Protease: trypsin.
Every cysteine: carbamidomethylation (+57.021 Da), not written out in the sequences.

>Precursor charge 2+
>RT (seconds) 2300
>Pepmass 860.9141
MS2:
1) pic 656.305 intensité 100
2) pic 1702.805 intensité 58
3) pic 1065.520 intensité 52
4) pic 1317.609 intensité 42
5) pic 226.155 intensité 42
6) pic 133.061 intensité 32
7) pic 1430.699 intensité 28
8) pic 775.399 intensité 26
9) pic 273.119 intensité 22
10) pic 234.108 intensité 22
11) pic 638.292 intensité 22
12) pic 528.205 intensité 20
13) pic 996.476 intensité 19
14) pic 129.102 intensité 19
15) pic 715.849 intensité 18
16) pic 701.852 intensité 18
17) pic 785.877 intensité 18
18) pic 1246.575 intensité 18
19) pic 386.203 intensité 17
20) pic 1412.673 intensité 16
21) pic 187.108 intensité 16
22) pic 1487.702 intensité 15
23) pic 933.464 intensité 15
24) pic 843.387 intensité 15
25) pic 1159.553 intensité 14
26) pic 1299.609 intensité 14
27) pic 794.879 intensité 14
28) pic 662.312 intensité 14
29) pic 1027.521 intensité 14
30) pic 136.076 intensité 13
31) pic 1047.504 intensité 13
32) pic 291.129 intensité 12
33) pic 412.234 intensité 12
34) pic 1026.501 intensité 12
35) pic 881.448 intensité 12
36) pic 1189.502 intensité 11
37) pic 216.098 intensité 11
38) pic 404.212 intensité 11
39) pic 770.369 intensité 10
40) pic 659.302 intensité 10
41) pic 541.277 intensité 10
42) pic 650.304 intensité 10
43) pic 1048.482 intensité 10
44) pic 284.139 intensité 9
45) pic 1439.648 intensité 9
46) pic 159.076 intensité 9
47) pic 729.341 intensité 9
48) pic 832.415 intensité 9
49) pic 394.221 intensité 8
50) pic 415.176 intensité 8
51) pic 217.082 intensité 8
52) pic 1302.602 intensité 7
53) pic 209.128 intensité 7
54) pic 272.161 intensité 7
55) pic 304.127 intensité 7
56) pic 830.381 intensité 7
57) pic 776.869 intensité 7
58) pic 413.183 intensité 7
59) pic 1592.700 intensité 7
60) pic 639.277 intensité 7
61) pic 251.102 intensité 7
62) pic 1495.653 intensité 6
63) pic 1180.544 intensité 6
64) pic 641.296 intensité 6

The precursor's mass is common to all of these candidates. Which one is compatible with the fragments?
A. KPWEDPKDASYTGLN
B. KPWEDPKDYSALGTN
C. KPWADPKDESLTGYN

Answer: B (KPWEDPKDYSALGTN). The number of matched b and y ions is 15 for A, 22 for B and 6 for C.

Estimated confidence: 0.99
Assignments:
  133.061 y1
  136.076 Y immonium
  159.076 internal-SA
  209.128 b2-NH3
  216.098 y2-H2O
  217.082 y2-NH3
  226.155 b2
  234.108 y2
  251.102 internal-YS
  272.161 internal-SAL
  273.119 y3-H2O
  284.139 internal-PW
  291.129 y3
  386.203 y4-H2O
  394.221 b3-H2O
  404.212 y4
  412.234 b3
  413.183 internal-PWE
  528.205 internal-PWED
  541.277 b4
  638.292 b5-H2O
  639.277 b5-NH3
  650.304 b11-H2O²⁺
  656.305 b5
  659.302 b11²⁺
  662.312 internal-PKDYSA
  715.849 b12²⁺
  785.877 b14-H2O²⁺
  794.879 b14²⁺
  881.448 b7
  996.476 b8
  1047.504 y10-H2O
  1048.482 y10-NH3
  1065.520 y10
  1159.553 b9
  1180.544 y11
  1246.575 b10
  1299.609 b11-H2O
  1317.609 b11
  1412.673 b12-H2O
  1430.699 b12
  1487.702 b13
  1495.653 y13
  1592.700 y14